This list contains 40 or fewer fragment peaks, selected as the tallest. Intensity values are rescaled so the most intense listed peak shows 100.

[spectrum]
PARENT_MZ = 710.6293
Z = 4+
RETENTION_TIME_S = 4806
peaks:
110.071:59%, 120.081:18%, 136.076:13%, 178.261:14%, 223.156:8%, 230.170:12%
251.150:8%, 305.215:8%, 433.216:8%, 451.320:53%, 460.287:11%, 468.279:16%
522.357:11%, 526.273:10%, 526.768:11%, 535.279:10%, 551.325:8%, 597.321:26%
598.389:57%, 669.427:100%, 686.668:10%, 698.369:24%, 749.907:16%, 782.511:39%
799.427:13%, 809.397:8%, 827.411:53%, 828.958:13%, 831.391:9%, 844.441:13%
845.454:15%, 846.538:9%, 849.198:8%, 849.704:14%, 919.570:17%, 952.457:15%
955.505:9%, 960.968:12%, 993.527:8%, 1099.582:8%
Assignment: YETEK[+304.2071]NNGAGYFLEHLAFK[+304.2071]
Match probability: 90%
Modified residues: a TMTpro tag on K5 and a TMTpro tag on K19
Error: +1.5 ppm
Explained intensity: 63%
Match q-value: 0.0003
From protein: Cytochrome b-c1 complex subunit 1, mitochondrial (Uqcrc1, Q9CZ13)
Observed mass: 2838.488 Da
Identified fragments: 110.07: immonium H; 120.08: immonium F; 136.08: immonium Y; 223.16: HL-CO internal; 251.15: HL internal; 305.22: intact tag; 451.32: y1; 460.29: y5++; 526.27: b6-H2O++; 526.77: b6-NH3++; 535.28: b6++; 598.39: y2; 669.43: y3; 686.67: b15+++; 782.51: y4; 828.96: y12++; 831.39: b12-NH3++; 919.57: y5; 952.46: b14-NH3++; 955.51: b5; 960.97: b14++

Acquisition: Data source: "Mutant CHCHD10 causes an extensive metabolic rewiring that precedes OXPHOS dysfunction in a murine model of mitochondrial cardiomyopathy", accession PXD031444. Species: Mus musculus. Recorded for this sample: material: heart. Digestion protease: trypsin. The spectra come from Orbitrap Fusion Lumos, and fragmentation was by HCD.